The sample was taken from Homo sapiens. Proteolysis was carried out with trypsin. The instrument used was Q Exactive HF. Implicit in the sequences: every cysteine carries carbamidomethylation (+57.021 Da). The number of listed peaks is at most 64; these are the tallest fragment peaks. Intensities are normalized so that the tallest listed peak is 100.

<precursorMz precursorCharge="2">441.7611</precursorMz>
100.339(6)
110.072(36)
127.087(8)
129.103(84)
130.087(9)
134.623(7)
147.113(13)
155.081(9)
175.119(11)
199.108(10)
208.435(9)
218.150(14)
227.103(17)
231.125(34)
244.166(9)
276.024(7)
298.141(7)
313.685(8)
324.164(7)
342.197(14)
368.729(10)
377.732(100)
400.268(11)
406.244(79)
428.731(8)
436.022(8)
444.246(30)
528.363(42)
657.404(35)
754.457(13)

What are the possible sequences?
AGPEKRPK
P(correct): 99%
Also possible: none in contention

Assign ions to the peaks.
377.732,y(6)^2
129.103,y(1)-18
406.244,y(7)^2
528.363,y(4)
657.404,y(5)
227.103,internal PE
147.113,y(1)
754.457,y(6)
400.268,y(3)
368.729,y(6)-18^2
199.108,internal PE-28
130.087,y(1)-17
244.166,y(2)
155.081,internal GP
127.087,internal GP-28

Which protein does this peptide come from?
Serine/threonine-protein kinase PAK 4 (PAK4, O96013), residues 154 to 161.